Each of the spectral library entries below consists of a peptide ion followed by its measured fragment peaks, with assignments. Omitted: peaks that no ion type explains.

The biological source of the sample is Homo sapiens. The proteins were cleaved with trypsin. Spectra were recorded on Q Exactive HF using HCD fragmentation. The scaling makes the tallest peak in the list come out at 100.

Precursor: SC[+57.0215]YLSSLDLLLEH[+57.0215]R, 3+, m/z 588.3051
136.076	100	Y immonium
175.119	44	y1
220.077	22	a2
248.071	59	b2
369.198	25	y2
498.248	31	y3
611.332	65	y4
620.349	39	y10++
724.416	44	y5
837.488	29	y6
952.523	36	y7
1239.665	31	y10
ID confidence: 90%